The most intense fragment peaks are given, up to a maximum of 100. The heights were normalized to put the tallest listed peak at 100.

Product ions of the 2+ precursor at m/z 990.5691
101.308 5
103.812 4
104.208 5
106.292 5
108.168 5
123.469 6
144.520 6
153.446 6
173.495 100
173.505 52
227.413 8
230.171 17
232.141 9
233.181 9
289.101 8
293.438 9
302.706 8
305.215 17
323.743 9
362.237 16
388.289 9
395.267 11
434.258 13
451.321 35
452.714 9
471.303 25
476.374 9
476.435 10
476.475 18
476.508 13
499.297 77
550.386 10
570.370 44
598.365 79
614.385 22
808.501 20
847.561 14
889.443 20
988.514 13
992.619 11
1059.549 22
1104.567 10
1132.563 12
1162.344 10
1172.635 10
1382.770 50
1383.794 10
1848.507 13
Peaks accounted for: 451.321 = y1 +K(tmtpro), 614.385 = y2 +Y, 889.443 = y4 +C(cam)D, 988.514 = y5 +V, 1059.549 = y6 +A, 1172.635 = y7 +I, 1382.770 = y9 +PL, 362.237 = b1 +(tmtpro)-G, 499.297 = b2 +H, 598.365 = b3 +V, 808.501 = b5 +PL, 992.619 = b7 +IA, 471.303 = a2, 570.370 = a3, 395.267 = PLIA internal, 305.215 = cleaved tag
Peptide matches:
#1 (tmtpro)-GHVPLIAVC(cam)DYK(tmtpro) (99%)
Mods: a TMTpro tag on the N-terminus, carbamidomethylation on C9 and a TMTpro tag on K12 | Molecular formula: C78[13C]14H148N18[15N]4O23S | Theoretical neutral mass: 1979.1159 Da | Precursor error: +3.9 ppm | Share of listed intensity explained: 52% | Cleavages seen: 9 of 11 | Protein match: Plectin (Plec, Q9QXS1) | Residues: 950-961 | Measured neutral mass: 1979.124 Da | Order not fixed by the main ion series: P4-L5, C9-D10

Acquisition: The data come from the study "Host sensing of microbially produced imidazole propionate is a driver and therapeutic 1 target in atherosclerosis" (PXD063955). Species of origin: Mus musculus. enzyme=trypsin. Which instrument and fragmentation? Orbitrap Fusion and HCD.